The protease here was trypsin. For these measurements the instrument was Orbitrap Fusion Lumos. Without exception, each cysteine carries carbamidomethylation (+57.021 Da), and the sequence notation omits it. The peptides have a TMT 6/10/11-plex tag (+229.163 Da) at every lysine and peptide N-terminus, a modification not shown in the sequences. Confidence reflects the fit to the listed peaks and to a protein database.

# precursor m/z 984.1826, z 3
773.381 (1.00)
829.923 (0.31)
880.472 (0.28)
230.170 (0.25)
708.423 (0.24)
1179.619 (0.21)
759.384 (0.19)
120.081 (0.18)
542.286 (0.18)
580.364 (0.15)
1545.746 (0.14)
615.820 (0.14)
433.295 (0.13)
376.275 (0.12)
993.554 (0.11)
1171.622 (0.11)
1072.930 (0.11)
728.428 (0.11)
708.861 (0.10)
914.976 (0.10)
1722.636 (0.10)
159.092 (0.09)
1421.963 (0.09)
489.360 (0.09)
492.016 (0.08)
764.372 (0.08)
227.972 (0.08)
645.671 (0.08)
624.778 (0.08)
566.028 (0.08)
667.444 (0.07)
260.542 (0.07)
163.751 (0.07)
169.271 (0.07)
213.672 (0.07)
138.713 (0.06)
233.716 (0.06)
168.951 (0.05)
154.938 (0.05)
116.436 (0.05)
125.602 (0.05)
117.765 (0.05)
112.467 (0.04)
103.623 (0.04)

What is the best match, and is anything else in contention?
1. RDLNPEEFWEIIGELGDGAFGK	firm

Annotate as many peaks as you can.
y1 376.275, y2 433.295, y3 580.364, y5 708.423, y7 880.472, y8 993.554, y10 1179.619, b4 728.428, b7++ 542.286, b8++ 615.820, b9++ 708.861, b10 1545.746, b10++ 773.381, b11++ 829.923, b13++ 914.976, b10-H2O++ 764.372, immonium F 120.081, immonium W 159.092, tag ion 230.170